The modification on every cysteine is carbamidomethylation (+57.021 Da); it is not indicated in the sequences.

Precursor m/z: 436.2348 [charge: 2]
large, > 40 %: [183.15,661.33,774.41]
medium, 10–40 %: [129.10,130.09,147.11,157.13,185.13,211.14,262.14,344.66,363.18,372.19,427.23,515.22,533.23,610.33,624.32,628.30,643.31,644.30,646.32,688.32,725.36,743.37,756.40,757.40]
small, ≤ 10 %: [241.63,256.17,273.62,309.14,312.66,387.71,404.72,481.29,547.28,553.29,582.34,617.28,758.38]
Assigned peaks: y1-H2O (129.10) | y1-NH3 (130.09) | y1 (147.11) | a2 (183.15) | b2 (211.14) | y2 (262.14) | b6++ (363.18) | y6++ (387.71) | precursor-H2O++ (427.23) | b4 (481.29) | NRED internal (515.22) | y4 (547.28) | a5 (582.34) | b5 (610.33) | y5-H2O (643.31) | y5-NH3 (644.30) | y5 (661.33) | b6 (725.36) | y6-H2O (756.40) | y6 (774.41)
Peptide call: PLNREDK
Certainty: 0.99
PTMs: none | Calculated monoisotopic mass: 870.4559 Da | Precursor error: -1.0 ppm | Intensity explained: 69% | Backbone bonds with an ion: 6 of 6 | From protein: Large ribosomal subunit protein uL10 (rplJ, Q2SU17) | Taxon: Burkholderia thailandensis

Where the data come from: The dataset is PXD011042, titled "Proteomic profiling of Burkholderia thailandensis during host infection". Organisms in this study: Homo sapiens and Burkholderia thailandensis. Sample conditions: extract: total lysate (input); fraction: gel band 9. Proteins were cut into peptides with trypsin. Measurements were performed with Q Exactive as the instrument.